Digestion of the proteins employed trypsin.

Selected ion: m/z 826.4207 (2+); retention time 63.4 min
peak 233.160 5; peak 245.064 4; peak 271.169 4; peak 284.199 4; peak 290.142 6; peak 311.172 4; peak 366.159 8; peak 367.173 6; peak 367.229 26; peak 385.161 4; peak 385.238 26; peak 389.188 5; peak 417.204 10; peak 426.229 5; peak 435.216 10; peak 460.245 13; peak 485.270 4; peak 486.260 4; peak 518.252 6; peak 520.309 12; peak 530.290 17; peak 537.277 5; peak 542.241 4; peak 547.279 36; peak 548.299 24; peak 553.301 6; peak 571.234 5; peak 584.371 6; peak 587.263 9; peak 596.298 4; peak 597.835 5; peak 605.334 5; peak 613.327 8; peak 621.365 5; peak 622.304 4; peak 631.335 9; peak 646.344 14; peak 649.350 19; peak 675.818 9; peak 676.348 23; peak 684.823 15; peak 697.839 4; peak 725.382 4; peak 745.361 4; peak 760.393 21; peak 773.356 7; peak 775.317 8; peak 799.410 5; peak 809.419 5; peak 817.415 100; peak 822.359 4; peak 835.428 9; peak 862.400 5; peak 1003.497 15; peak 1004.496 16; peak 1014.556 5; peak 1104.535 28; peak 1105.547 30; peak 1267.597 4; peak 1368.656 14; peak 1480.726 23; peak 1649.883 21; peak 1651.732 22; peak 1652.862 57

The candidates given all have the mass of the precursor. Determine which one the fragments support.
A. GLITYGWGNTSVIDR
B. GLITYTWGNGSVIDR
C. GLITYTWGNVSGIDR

GLITYTWGNVSGIDR, labeled C. Matched b and y ion counts: 9 for A, 14 for B and 17 for C.

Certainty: very high, 99%
Explained peaks: 284.199 b3, 290.142 y2, 367.229 b4-H2O, 385.238 b4, 460.245 y4, 520.309 a5, 530.290 b5-H2O, 547.279 y5, 548.299 b5, 631.335 b6-H2O, 646.344 y6, 649.350 b6, 675.818 y12-H2O 2+, 684.823 y12 2+, 760.393 y7, 799.410 y8-H2O, 817.415 y8, 835.428 b7, 1003.497 y9, 1004.496 y9 isotope, 1104.535 y10, 1105.547 b10, 1267.597 y11, 1368.656 y12